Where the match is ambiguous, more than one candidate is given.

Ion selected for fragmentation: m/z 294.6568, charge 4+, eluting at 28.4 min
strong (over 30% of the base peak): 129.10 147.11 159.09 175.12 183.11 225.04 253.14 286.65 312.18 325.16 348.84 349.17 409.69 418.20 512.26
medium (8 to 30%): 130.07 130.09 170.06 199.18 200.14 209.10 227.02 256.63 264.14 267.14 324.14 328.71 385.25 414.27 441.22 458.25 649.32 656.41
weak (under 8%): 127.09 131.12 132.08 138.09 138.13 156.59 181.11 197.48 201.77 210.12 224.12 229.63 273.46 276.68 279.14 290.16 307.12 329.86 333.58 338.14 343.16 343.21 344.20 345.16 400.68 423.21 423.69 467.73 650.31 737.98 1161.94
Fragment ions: 175.12 -> y1, 312.18 -> y2, 156.59 -> y2^2+, 441.22 -> y3, 512.26 -> y4, 256.63 -> y4^2+, 649.32 -> y5, 325.16 -> y5^2+, 418.20 -> y6^2+, 279.14 -> y6^3+, 467.73 -> y7^2+, 423.21 -> y3-H2O, 409.69 -> y6-NH3^2+, 290.16 -> prec-H2O^4+, 338.14 -> internal-HAE, 159.09 -> W immonium
Candidate: IQVWHAEHR, almost certain
Elemental formula: C53H78N18O13 | Precursor error: -1.3 ppm | Share of listed intensity explained: 40% | Bonds covered: 7 of 8 | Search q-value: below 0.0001 | Precursor neutral mass: 1174.598 Da | Order not fixed by the main ion series: I1-Q2

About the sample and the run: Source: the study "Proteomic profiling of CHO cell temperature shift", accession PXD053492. Sampled organism(s): Cricetulus griseus. Conditions of this sample: strain: CHO-K1 (monoclonal antibody producing); material: cells; medium: SFM-II; treatment: temperature shift to 31 °C. The proteins were cleaved with trypsin. Spectra from Orbitrap Eclipse, fragmentation method HCD.